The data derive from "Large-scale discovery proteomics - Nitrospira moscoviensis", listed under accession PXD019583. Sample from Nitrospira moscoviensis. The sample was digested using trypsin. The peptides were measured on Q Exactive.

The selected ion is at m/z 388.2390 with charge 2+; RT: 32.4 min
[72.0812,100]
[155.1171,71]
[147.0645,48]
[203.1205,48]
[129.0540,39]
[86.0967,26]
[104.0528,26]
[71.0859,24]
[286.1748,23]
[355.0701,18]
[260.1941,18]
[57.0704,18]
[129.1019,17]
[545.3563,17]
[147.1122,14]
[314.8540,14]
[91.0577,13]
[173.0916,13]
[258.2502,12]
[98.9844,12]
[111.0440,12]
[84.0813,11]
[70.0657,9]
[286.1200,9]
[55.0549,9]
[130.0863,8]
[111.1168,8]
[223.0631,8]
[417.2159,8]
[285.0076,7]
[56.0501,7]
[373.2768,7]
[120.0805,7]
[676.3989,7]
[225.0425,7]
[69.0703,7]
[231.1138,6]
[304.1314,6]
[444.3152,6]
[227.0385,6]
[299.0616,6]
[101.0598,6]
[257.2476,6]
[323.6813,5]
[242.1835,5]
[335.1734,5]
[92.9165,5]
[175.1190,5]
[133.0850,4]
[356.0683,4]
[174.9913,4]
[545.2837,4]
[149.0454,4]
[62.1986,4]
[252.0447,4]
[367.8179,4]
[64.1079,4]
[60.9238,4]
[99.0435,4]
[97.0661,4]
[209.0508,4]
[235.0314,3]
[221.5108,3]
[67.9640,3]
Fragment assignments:
* 147.11 = y1
* 260.19 = y2
* 373.28 = y3
* 444.32 = y4
* 545.36 = y5
* 676.40 = y6
* 231.11 = b2
* 129.10 = y1-H2O
* 130.09 = y1-NH3
* 242.18 = y2-H2O
* 203.12 = a2
* 286.12 = int(MTA-H2O)
* 286.17 = int(TAL)
* 304.13 = int(MTA)
* 72.08 = immonium V
* 84.08 = immonium K-NH3
* 86.10 = immonium L/I
* 104.05 = immonium M
ID: VMTALLK
Estimated confidence: firm, 99%
Mods: none; Precursor error: -5.0 ppm; Intensity explained: 43%; Bonds covered: 6 of 6; From protein: GatB/YqeY domain-containing protein (NITMOv2_1125, A0A0K2G9A9); Residues: 52-58; Protein's organism: Nitrospira moscoviensis; Residues the ladder does not order: none